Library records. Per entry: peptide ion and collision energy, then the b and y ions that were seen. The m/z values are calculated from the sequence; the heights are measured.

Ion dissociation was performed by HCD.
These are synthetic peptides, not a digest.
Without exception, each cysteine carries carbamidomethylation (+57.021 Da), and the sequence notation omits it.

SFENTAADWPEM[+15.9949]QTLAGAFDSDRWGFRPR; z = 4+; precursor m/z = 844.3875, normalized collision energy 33
- 175.119,187 y1
- 235.108,373 b2
- 272.172,130 y2
- 364.150,154 b3
- 478.193,57 b4
- 487.775,299 y7++
- 545.289,50 y8++
- 579.241,125 b5
- 588.805,329 y9++
- 650.278,68 b6
- 709.678,55 y18+++
- 755.371,92 y12++
- 783.882,379 y13++
- 785.043,1000 y20+++
- 819.400,507 y14++
- 847.069,384 y21+++
- 875.942,369 y15++
- 885.412,176 y22+++
- 909.091,107 y23+++
- 926.466,311 y16++
- 932.770,127 y24+++
- 966.452,70 y25+++
- 990.495,166 y17++
- 1004.467,256 y26+++
- 1047.481,116 y27+++
- 1064.013,81 y18++
- 1128.534,112 y19++
- 1177.061,306 y20++

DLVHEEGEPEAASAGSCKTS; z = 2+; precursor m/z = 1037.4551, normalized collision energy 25
- 207.098,12 y2
- 229.118,77 b2
- 328.187,25 b3
- 335.193,88 y3
- 465.246,305 b4
- 495.223,89 y4
- 594.288,302 b5
- 603.767,11 b11++
- 639.277,230 y6
- 639.286,230 b12++
- 682.802,22 b13++
- 710.314,141 y7
- 723.331,285 b6
- 746.831,14 b15++
- 780.352,114 b7
- 797.346,274 y8
- 805.336,14 y16++
- 868.383,140 y9
- 873.865,1000 y17++
- 909.395,722 b8
- 923.400,255 y18++
- 934.410,47 b18++
- 939.420,146 y10
- 979.942,125 y19++
- 984.934,444 b19++
- 1006.448,38 b9
- 1135.490,105 b10
- 1165.515,540 y12
- 1206.527,85 b11
- 1277.564,131 b12
- 1294.558,34 y13
- 1351.579,120 y14
- 1364.596,44 b13
- 1435.634,35 b14
- 1480.622,46 y15
- 1609.665,18 y16

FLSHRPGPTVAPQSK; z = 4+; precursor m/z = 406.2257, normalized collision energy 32
- 147.113,75 y1
- 230.132,367 y4++
- 234.145,270 y2
- 261.160,188 b2
- 265.650,48 y5++
- 265.814,7 b7+++
- 321.180,8 b5++
- 331.847,12 b9+++
- 348.192,28 b3
- 362.203,142 y3
- 398.217,158 b7++
- 446.743,65 b8++
- 459.256,1000 y4
- 485.251,13 b4
- 491.272,20 y10++
- 497.267,590 b9++
- 530.293,213 y5
- 546.801,168 b10++
- 582.320,30 b11++
- 629.362,21 y6
- 641.352,102 b5
- 681.368,8 y13++
- 795.426,57 b7
- 993.526,48 b9
- 1092.595,10 b10

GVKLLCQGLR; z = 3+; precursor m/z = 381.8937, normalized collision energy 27
- 144.605,3 y2++
- 157.097,201 b2
- 173.116,7 y3++
- 175.119,311 y1
- 237.145,11 y4++
- 256.184,16 b5++
- 285.192,57 b3
- 288.203,129 y2
- 317.160,85 y5++
- 336.199,28 b6++
- 345.224,1000 y3
- 373.703,17 y6++
- 398.276,363 b4
- 473.283,833 y4
- 485.281,20 b9++
- 494.292,776 y8++
- 511.360,383 b5
- 543.826,7 y9++
- 633.314,316 y5
- 671.391,84 b6
- 746.398,293 y6
- 859.482,190 y7

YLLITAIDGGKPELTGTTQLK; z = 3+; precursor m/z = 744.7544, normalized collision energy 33
- 147.113,238 y1
- 260.197,126 y2
- 277.155,1000 b2
- 388.255,65 y3
- 390.239,314 b3
- 489.303,51 y4
- 544.303,118 y10++
- 647.372,85 y6
- 665.372,124 y13++
- 722.886,161 y14++
- 748.420,107 y7
- 779.428,141 y15++
- 814.946,227 y16++
- 861.504,50 y8
- 865.470,498 y17++
- 922.012,166 y18++
- 923.004,110 b18++
- 978.554,215 y19++
- 1087.599,633 y10
- 1272.716,50 y12
- 1329.737,71 y13
- 1444.764,107 y14

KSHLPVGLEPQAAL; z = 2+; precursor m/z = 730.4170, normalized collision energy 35
- 132.102,200 y1
- 203.139,202 y2
- 216.134,61 b2
- 274.176,31 y3
- 353.193,103 b3
- 360.214,44 b7++
- 402.235,32 y4
- 416.756,187 b8++
- 466.277,694 b4
- 481.277,247 b9++
- 499.287,358 y5
- 529.803,136 b10++
- 563.330,24 b5
- 593.833,117 b11++
- 628.330,32 y6
- 629.351,60 b12++
- 662.398,138 b6
- 719.420,126 b7
- 798.436,18 y8
- 832.504,253 b8
- 961.547,1000 b9
- 994.557,42 y10
- 1058.599,35 b10
- 1186.658,73 b11
- 1257.695,31 b12

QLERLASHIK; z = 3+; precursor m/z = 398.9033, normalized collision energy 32
- 147.113,1000 y1
- 199.132,78 y3++
- 242.150,22 b2
- 242.648,72 y4++
- 260.197,556 y2
- 278.166,32 y5++
- 356.211,18 b6++
- 397.256,188 y3
- 399.727,23 b7++
- 412.759,308 y7++
- 477.280,634 y8++
- 484.288,522 y4
- 524.799,155 b9++
- 533.822,242 y9++
- 555.325,297 y5
- 668.409,93 y6
- 711.415,22 b6
- 798.447,62 b7
- 935.506,19 b8

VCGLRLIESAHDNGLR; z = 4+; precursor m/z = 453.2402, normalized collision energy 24
- 175.119,13 y1
- 260.106,61 b2
- 293.660,10 b5++
- 317.128,4 b3
- 345.224,4 y3
- 350.202,4 b6++
- 356.180,36 y6++
- 391.699,5 y7++
- 406.744,6 b7++
- 412.889,6 b11+++
- 435.215,39 y8++
- 451.231,11 b12+++
- 459.267,24 y4
- 460.916,8 y12+++
- 498.611,13 y13+++
- 499.736,25 y9++
- 517.618,799 y14+++
- 550.300,11 b10++
- 556.278,11 y10++
- 570.962,1000 y15+++
- 574.294,41 y5
- 612.820,6 y11++
- 711.353,13 y6

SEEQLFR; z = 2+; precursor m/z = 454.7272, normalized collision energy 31
- 175.119,291 y1
- 217.082,526 b2
- 282.169,6 y4++
- 322.187,388 y2
- 346.124,47 b3
- 346.690,2 y5++
- 411.211,2 y6++
- 435.271,354 y3
- 474.183,16 b4
- 563.330,425 y4
- 587.267,5 b5
- 692.373,1000 y5
- 821.415,54 y6

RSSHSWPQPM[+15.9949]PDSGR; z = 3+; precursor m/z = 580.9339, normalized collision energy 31
- 175.119,42 y1
- 234.619,24 b4++
- 278.135,104 b5++
- 319.172,199 y3
- 371.175,237 b6++
- 388.174,517 y7++
- 419.701,85 b7++
- 468.231,128 b4
- 483.731,440 b8++
- 500.729,274 y9++
- 531.252,545 y5
- 532.257,128 b9++
- 555.263,284 b5
- 593.769,18 y10++
- 605.775,46 b10++
- 678.288,58 y6
- 741.343,837 b6
- 775.340,1000 y7
- 903.399,46 y8
- 966.454,271 b8
- 1000.452,216 y9

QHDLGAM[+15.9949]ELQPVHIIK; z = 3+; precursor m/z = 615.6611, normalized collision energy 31
- 147.113,158 y1
- 260.197,80 y2
- 266.125,21 b2
- 311.651,24 b6++
- 353.734,135 y6++
- 373.281,26 y3
- 385.169,94 b7++
- 449.690,150 b8++
- 494.236,22 b4
- 510.340,157 y4
- 609.408,26 y5
- 622.294,209 b6
- 706.461,1000 y6
- 736.851,30 b13++
- 769.330,79 b7
- 790.429,18 y14++
- 793.393,32 b14++
- 834.520,135 y7
- 898.372,222 b8
- 947.604,74 y8
- 1011.456,64 b9
- 1076.646,23 y9